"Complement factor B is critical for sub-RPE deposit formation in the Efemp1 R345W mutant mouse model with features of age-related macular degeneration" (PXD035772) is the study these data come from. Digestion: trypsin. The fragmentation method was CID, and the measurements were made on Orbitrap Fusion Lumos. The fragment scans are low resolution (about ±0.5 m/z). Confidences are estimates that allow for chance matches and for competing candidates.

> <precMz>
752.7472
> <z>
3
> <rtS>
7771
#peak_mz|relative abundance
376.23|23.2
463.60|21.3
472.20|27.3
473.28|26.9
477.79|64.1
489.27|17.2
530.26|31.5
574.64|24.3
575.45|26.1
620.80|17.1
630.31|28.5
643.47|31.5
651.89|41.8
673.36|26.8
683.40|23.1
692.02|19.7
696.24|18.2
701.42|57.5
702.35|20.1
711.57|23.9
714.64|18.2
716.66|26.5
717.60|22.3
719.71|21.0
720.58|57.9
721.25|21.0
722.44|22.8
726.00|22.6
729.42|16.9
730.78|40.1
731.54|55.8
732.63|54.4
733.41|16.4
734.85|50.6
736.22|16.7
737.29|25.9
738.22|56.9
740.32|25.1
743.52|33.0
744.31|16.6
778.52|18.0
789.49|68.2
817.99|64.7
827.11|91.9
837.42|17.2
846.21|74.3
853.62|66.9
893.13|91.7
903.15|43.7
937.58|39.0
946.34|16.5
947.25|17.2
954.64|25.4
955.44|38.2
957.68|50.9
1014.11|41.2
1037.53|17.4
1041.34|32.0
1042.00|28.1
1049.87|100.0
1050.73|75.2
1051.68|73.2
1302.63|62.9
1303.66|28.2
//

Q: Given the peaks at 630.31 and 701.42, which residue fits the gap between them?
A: The observed gap, 71.11, agrees with the residue mass of alanine (A), 71.04.

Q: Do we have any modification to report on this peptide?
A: Yes - a TMT 6/10/11-plex tag on the N-terminus and oxidation to kynurenine on W18.

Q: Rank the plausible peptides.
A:
* [TMT6plex]-LETGAPRPPATVTNAVSW[Trp->Kynurenin]R (90%)

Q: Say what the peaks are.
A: 472.20 (b2), 477.79 (b7++), 630.31 (b4), 651.89 (y12++), 683.40 (b5-H2O), 701.42 (b5), 702.35 (b5 M+1), 736.22 (y6), 778.52 (y14++), 817.99 (b14++), 837.42 (y7), 853.62 (b15++), 893.13 (y17++), 903.15 (b16++), 937.58 (b17-H2O++ or b7-NH3), 946.34 (b17++), 954.64 (b7), 957.68 (y18++), 1037.53 (y9), 1042.00 (b18++), 1302.63 (y12), 1303.66 (y12 M+1)

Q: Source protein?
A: AP-1 complex subunit mu-1 (Ap1m1, P35585), residues 142 to 160.

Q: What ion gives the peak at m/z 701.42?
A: m/z 701.42 is labelled b5, which refers to the first 5 residues (LETGA), charge 1+.